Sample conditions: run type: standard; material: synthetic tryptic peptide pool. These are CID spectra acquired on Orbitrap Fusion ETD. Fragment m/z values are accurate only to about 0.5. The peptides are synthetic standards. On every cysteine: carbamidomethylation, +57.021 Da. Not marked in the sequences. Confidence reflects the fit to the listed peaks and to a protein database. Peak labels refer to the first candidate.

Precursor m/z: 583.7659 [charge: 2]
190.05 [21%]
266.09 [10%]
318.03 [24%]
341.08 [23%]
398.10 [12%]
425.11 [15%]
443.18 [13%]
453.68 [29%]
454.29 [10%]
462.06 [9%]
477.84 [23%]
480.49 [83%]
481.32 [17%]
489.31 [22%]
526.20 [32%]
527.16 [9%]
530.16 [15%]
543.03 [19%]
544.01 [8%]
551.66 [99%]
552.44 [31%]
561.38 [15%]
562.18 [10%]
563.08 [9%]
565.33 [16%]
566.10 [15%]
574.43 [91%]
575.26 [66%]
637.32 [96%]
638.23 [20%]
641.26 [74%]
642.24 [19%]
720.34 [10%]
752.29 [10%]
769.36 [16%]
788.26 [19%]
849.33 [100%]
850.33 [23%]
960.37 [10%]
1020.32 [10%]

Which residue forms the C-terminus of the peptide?
Lysine (K).

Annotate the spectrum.
341.08 is y3 +GHK, 637.32 is y6 +PAQ, 752.29 is y7 +D, 849.33 is y8 +P, 425.11 is y8++, 489.31 is y9++ +Q, 190.05 is b1 +[Acetyl]-M[Oxidation], 318.03 is b2 +Q, 530.16 is b4 +PD, 1020.32 is b9, 266.09 is y2-H2O, 960.37 is y9-NH3, 398.10 is b3-NH3, 574.43 is precursor-H2O++, 638.23 is y6 M+1, 850.33 is y8 M+1

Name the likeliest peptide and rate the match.
[Acetyl]-M[Oxidation]QPDPAQGHK [0.90]